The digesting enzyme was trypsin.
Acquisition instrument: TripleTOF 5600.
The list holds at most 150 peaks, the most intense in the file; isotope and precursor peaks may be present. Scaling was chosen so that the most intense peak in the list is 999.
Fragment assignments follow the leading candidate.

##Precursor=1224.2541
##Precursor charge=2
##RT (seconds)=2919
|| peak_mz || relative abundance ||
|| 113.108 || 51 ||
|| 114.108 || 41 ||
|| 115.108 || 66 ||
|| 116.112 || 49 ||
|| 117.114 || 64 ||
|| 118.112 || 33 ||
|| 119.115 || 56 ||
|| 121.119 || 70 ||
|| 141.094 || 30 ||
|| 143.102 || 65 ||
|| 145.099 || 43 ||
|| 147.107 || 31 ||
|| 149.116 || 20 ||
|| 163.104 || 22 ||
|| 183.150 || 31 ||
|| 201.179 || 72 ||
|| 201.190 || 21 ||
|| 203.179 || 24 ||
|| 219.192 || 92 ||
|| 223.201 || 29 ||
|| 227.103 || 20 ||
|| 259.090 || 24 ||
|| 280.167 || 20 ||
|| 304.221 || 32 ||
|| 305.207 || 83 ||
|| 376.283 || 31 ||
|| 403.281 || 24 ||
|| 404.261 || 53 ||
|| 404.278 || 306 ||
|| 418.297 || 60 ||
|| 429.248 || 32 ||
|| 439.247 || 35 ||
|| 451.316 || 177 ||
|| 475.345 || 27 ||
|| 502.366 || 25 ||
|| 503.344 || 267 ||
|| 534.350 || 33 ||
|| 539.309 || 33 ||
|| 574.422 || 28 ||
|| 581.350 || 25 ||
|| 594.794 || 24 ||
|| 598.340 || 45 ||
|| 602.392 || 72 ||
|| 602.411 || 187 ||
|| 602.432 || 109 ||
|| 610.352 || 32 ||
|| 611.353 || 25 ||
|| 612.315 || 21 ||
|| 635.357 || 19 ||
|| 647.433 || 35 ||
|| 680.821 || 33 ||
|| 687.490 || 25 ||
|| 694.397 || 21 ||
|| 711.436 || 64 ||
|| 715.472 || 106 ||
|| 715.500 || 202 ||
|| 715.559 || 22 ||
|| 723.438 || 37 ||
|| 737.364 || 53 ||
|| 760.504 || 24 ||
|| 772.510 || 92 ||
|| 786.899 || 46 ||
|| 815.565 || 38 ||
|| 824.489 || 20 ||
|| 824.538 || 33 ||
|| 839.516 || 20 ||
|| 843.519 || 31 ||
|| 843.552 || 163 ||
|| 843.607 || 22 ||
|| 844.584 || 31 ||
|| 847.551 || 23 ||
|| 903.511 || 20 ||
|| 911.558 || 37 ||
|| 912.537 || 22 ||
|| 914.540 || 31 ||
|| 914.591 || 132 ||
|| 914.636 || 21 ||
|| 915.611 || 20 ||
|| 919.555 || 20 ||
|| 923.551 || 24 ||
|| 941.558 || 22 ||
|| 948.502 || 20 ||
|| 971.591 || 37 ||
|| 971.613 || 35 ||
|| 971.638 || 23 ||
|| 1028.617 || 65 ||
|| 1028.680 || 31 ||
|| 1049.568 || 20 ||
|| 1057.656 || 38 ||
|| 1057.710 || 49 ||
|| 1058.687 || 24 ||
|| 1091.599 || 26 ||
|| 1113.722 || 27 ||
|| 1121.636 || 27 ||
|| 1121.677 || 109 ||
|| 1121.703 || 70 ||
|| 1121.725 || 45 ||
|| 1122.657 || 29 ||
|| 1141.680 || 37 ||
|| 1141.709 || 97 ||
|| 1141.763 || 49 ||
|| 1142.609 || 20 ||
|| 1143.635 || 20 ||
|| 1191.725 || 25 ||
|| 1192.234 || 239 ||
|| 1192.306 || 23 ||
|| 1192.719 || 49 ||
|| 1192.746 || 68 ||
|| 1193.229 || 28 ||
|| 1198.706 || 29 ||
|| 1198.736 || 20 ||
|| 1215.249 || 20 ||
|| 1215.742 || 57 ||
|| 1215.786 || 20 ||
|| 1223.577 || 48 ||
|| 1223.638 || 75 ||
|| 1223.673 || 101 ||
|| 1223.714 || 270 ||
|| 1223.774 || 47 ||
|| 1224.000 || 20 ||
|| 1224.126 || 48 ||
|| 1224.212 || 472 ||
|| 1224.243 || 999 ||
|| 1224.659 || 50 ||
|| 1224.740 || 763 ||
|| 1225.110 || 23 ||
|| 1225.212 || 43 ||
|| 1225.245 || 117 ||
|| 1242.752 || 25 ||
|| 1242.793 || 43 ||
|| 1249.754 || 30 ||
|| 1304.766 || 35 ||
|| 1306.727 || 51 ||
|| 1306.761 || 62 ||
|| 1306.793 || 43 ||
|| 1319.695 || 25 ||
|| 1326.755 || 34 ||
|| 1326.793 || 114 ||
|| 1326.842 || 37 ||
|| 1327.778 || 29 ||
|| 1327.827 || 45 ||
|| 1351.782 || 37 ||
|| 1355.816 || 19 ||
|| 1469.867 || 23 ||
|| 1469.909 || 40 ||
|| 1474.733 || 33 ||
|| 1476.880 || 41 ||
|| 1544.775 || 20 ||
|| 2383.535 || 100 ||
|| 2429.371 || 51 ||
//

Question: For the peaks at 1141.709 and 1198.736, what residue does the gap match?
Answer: Gap 57.027: glycine (G), residue mass 57.021.

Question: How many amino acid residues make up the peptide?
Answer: Number of residues: 19.

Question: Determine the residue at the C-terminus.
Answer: Lysine (K)

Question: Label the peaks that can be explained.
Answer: 113.108 -> reporter ion, 114.108 -> reporter ion, 115.108 -> reporter ion, 116.112 -> reporter ion, 117.114 -> reporter ion, 118.112 -> reporter ion, 119.115 -> reporter ion, 121.119 -> reporter ion, 376.283 -> a1, 404.278 -> b1, 451.316 -> y1, 475.345 -> a2, 503.344 -> b2, 534.350 -> y2-CH4SO, 574.422 -> a3, 598.340 -> y2, 602.411 -> b3, 647.433 -> y3-CH4SO, 694.397 -> y3-NH3, 711.436 -> y3, 715.500 -> b4, 772.510 -> b5, 815.565 -> a6, 824.538 -> y4, 843.552 -> b6, 847.551 -> y5-CH4SO, 911.558 -> y5, 914.540 -> y16-H2O^2, 914.591 -> b7, 923.551 -> y16^2, 971.613 -> b8, 1028.617 -> b9, 1113.722 -> a10, 1121.703 -> y7, 1141.709 -> b10, 1192.234 -> parent-CH4SO^2, 1198.736 -> b11, 1215.249 -> parent-H2O^2, 1215.742 -> parent-NH3^2, 1224.243 -> parent^2, 1224.740 -> parent^2+i, 1225.245 -> parent^2+2i, 1249.754 -> y8, 1306.761 -> y9, 1326.793 -> b12, 1476.880 -> y11

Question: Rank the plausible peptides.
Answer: {"(itraq8)-VVVLGAAGGIGQPLSLLM(ox)K(itraq8)": "99%"}

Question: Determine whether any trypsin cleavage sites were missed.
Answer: There are none.

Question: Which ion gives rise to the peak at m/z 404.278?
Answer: mz=404.278; ion=b1; description=the first residue (V), charge 1+

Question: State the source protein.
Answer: Malate dehydrogenase (Ahy_B03g066347, A0A445A3S6), residues 36 to 54; the same sequence is also encoded elsewhere (other genes: 1).